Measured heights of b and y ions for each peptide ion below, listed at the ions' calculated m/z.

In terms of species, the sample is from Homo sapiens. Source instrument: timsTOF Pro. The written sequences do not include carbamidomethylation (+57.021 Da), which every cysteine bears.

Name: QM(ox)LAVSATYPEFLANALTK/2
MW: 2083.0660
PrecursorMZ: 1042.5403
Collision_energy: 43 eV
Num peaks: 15
389.19 560 b3
432.28 590 y4
460.22 999 b4
559.29 757 b5
617.36 613 y6
646.32 696 b6
717.36 348 b7
730.45 991 y7
818.41 522 b8
877.51 379 y8
981.47 575 b9
1078.52 568 b10
1103.61 795 y10
1266.67 303 y11
1367.72 204 y12

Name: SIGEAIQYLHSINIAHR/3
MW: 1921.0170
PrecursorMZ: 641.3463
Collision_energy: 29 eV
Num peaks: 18
383.21 349 y3
387.19 531 b4
474.26 936 y8++
610.34 70 y5
612.34 936 y10++
676.37 852 y11++
699.37 133 b7
723.43 880 y6
732.91 999 y12++
768.43 398 y13++
805.93 321 b15++
810.46 307 y7
832.95 531 y14++
861.46 894 y15++
862.43 587 b8
947.52 426 y8
1060.60 307 y9
1223.66 272 y10

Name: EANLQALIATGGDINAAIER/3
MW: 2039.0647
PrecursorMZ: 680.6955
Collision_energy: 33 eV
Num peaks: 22
315.13 524 b3
393.73 547 y7++
417.25 426 y3
428.21 241 b4
488.28 498 y4
556.27 200 b5
558.79 343 y11++
559.32 366 y5
594.30 373 y12++
627.31 381 b6
673.36 999 y6
707.39 234 y14++
740.39 162 b7
786.45 524 y7
853.48 215 b8
901.47 230 y8
920.50 253 y18++
924.51 177 b9
958.50 106 y9
1015.52 226 y10
1116.56 501 y11
1187.60 287 y12

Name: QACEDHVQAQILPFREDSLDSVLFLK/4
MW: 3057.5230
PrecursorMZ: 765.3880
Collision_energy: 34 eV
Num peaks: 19
200.10 446 b2
260.20 561 y2
407.27 999 y3
420.67 583 b7++
484.70 412 b8++
520.35 274 y4
584.25 510 b10++
640.79 429 b11++
706.45 219 y6
741.26 261 b6
784.92 274 y13++
833.45 836 y14++
840.33 261 b7
889.99 386 y15++
946.53 695 y16++
1010.56 433 y17++
1039.43 266 b9
1046.08 352 y18++
1110.11 240 y19++

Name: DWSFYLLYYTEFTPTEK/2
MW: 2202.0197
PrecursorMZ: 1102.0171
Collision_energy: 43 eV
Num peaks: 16
302.11 657 b2
389.15 956 b3
474.26 592 y4
536.21 692 b4
575.30 250 y5
699.28 699 b5
722.37 507 y6
812.36 999 b6
851.41 435 y7
925.45 414 b7
952.46 364 y8
1088.51 457 b8
1115.53 471 y9
1251.57 535 b9
1278.59 671 y10
1667.82 221 y13

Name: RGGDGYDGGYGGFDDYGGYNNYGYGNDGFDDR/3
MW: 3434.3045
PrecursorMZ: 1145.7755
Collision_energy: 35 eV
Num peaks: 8
386.18 939 b4
724.29 923 y6
883.84 999 b18++
998.40 908 b10
1058.42 681 y9
1088.91 848 y19++
1115.44 530 y10
1669.65 409 y14

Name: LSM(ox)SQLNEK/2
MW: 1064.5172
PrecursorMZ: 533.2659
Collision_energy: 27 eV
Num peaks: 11
348.16 277 b3
390.20 384 y3
435.19 128 b4
503.28 217 y4
563.25 437 b5
631.34 220 y5
676.33 384 b6
718.37 999 y6
865.41 174 y7
919.42 195 b8
952.44 334 y8

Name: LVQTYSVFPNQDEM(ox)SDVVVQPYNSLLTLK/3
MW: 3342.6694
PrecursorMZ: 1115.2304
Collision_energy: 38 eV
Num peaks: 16
341.22 999 b3
361.24 203 y3
442.27 220 b4
587.41 527 y5
588.83 763 y10++
605.33 500 b5
687.90 445 y12++
788.49 653 y7
791.43 500 b7
938.50 285 b8
1048.60 280 y9
1176.66 450 y10
1203.60 620 y21++
1277.13 340 y22++
1277.65 450 b11
1370.18 505 y24++

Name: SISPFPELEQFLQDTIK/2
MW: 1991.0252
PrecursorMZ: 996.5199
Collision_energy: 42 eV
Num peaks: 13
288.16 599 b3
476.27 250 y4
532.28 856 b5
604.33 706 y5
629.33 585 b6
717.41 999 y6
758.37 335 b7
864.48 342 y7
1000.50 342 b9
1121.58 250 y9
1128.56 428 b10
1275.63 193 b11
1460.76 485 y12

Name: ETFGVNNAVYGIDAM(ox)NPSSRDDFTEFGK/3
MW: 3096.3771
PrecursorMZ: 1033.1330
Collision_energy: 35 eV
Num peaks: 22
435.19 761 b4
480.25 503 y4
534.26 839 b5
581.29 272 y5
648.30 859 b6
728.36 342 y6
750.34 999 y13++
762.34 377 b7
823.86 719 y14++
833.38 943 b8
843.39 391 y7
859.38 559 y15++
916.89 643 y16++
932.45 182 b9
1001.94 789 y18++
1070.49 685 b20++
1083.48 454 y19++
1133.01 664 y20++
1152.53 328 b11
1168.53 552 y21++
1282.57 538 y23++
1332.11 63 y24++